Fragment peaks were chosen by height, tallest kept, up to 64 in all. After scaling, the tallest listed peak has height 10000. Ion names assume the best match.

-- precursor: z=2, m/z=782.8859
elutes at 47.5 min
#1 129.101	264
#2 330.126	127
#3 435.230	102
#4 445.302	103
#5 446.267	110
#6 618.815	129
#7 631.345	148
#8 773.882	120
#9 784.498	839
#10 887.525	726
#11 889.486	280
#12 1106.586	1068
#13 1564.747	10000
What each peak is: {"y3 +PYR": 435.230, "y5 +PV": 631.345, "y9": 1106.586, "b3 +(ac)-SAE": 330.126, "parent-H2O++": 773.882}
Top candidate: (ac)-SAEEPKSYPVPYR
Certainty: highly likely, 90%
Modified residues: acetylation on the N-terminus
Molecular formula: C71H105N17O23
Calculated monoisotopic mass: 1563.7569 Da
Protein match: 32 kDa beta-galactoside-binding lectin (lec-1, P36573)
Species: Caenorhabditis elegans
Precursor neutral mass: 1563.757 Da
Order not fixed by the main ion series: S1-E3, P5-Y8, P9-V10, P11-R13

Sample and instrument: Sampled organism(s): Caenorhabditis elegans. Frozen worm pellets homogenized in 90:9:1 methanol/water/acetic acid, sonicated, delipidated with hexane, size-exclusion filtered (>700 Da) and C18 desalted; peptidomics on a Q Exactive. Conditions of this sample: material: whole worms (adult hermaphrodites); time: day 2 of adulthood; medium: liquid culture with E. coli OP50; extract: methanol/water/acetic acid peptide extract, delipidated, size-excluded, C18 desalted. Was there a digestion step? No, the peptides were measured without protease treatment. Which instrument? Q Exactive.